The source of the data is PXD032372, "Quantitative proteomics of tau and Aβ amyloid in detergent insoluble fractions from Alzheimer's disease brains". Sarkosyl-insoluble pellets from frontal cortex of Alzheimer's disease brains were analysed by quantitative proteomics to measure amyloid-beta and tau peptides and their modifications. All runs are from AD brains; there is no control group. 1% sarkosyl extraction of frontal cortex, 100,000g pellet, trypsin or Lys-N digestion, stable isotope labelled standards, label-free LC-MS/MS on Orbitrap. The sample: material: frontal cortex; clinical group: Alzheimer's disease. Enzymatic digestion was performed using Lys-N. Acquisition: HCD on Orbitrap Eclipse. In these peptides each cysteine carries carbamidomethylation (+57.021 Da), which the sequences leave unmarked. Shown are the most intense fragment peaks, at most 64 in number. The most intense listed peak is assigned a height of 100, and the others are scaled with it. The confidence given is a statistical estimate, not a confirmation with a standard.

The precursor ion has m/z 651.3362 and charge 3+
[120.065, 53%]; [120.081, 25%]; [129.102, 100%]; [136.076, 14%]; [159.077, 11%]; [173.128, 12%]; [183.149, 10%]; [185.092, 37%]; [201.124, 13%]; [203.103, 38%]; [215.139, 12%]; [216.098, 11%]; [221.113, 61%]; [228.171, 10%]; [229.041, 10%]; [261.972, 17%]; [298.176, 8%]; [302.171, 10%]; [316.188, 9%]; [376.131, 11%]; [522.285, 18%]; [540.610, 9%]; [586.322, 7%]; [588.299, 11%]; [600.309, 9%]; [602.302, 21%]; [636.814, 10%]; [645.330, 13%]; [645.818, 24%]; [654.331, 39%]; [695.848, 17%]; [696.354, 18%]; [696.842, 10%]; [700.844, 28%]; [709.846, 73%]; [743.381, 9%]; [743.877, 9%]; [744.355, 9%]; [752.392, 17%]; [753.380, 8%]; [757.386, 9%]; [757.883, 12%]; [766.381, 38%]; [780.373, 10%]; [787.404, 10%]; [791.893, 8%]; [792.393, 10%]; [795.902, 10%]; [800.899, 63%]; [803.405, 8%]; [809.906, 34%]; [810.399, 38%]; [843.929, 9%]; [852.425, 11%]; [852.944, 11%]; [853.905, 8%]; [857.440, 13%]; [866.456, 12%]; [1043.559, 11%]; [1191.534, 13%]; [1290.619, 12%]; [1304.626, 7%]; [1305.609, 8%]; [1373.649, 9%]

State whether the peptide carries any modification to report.
The answer is no.

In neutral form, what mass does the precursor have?
Neutral mass = 3 × (m/z − 1.00728) = 1950.987 Da.

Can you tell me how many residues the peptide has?
The peptide is 17 residues long.

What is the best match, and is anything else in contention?
KVTEGVRCICSQLSLTT, probability 99%

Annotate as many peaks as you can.
y1 120.07, int VT-CO 173.13, int VT 201.12, y2-H2O 203.10, int LT 215.14, int SQ 216.10, y2 221.11, b2 228.17, int SLT 302.17, y3-H2O 316.19, b9²⁺ 522.29, b10²⁺ 602.30, b11-H2O²⁺ 636.81, precursor-H2O³⁺ 645.33, b11²⁺ 645.82, b12-H2O²⁺ 700.84, b12²⁺ 709.85, b13-H2O²⁺ 757.39, b13-NH3²⁺ 757.88, b13²⁺ 766.38, b14-H2O²⁺ 800.90, b14²⁺ 809.91, y15-H2O²⁺ 853.91, b15-H2O²⁺ 857.44, b15²⁺ 866.46, b9 1043.56, b11 1290.62

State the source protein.
Secernin-1 (SCRN1, Q12765), residues 179 to 195.

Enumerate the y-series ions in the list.
y1 and y2.